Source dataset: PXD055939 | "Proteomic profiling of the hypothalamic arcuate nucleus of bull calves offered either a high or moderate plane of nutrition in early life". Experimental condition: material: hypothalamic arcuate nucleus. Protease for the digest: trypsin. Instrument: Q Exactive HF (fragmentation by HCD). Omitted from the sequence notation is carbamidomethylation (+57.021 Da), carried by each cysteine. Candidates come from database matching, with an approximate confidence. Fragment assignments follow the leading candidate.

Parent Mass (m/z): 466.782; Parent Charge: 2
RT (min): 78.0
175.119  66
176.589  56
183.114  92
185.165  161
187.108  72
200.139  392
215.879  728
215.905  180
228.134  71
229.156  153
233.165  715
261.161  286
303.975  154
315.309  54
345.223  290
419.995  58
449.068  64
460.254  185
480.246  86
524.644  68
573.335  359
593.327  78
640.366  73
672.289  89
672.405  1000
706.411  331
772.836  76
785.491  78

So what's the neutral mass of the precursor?
Take the m/z, subtract 1.00728, multiply what remains by 2, and you get 931.549 Da.

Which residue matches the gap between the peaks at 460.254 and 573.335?
With a residue mass of 113.084, leucine or isoleucine (L/I) matches the gap of 113.081.

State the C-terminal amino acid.
Arginine [R].

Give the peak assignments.
* 175.119 = y1
* 345.223 = y3
* 460.254 = y4
* 573.335 = y5
* 672.405 = y6
* 785.491 = y7
* 261.161 = b2
* 233.165 = a2

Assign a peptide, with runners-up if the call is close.
FIVIDGLR
Confidence: 99%

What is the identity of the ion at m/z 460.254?
At m/z 460.254 the ion is y4, which denotes the last 4 residues (DGLR), charge 1+.